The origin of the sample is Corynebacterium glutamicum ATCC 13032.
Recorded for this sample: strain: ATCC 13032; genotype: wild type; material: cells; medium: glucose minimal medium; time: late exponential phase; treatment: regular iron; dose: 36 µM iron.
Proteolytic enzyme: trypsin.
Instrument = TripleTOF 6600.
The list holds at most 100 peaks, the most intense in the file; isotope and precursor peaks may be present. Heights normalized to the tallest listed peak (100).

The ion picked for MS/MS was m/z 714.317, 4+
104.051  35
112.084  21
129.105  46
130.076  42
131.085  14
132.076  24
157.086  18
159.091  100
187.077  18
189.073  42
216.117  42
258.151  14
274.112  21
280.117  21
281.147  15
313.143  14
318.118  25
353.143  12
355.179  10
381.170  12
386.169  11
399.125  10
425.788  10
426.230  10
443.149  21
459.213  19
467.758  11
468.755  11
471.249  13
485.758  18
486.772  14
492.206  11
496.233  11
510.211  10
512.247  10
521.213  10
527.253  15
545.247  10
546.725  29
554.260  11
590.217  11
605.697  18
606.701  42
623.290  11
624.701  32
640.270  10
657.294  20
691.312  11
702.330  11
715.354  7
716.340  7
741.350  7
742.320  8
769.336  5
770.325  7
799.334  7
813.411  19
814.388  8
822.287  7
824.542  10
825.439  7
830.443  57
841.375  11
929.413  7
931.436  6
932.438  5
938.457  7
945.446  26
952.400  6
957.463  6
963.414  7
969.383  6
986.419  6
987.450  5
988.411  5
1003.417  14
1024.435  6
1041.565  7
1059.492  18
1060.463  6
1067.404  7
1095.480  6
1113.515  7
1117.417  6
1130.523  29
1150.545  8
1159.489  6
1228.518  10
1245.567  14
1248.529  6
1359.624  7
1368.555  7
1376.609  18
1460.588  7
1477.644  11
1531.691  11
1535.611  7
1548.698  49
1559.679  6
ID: MGEWSADSKTNVATMDANDFRHNEK
How sure: 0.90
Mods: none; Monoisotopic mass: 2853.2446 Da; Matched intensity: 35%; Cleavages seen: 11 of 24; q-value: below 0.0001; Protein: Isocitrate dehydrogenase [NADP] (icd, P50216); Residues: 160-184; Precursor neutral mass: 2853.239 Da; Residues the ladder does not order: M1-G2, W4-V12, F20-R21, H22-K25
Peaks accounted for:
- 527.253: y(4)
- 830.443: y(6)
- 945.446: y(7)
- 1059.492: y(8)
- 1130.523: y(9)
- 1245.567: y(10)
- 623.290: y(10) 2+
- 1376.609: y(11)
- 1477.644: y(12)
- 1548.698: y(13)
- 189.073: b(2)
- 318.118: b(3)
- 258.151: y(2)-H2O
- 813.411: y(6)-NH3
- 1113.515: y(9)-NH3
- 1228.518: y(10)-NH3
- 1531.691: y(13)-NH3
- 987.450: y(17)-NH3 2+
- 1359.624: b(13)-H2O
- 104.051: imm(M)
- 159.091: imm(W)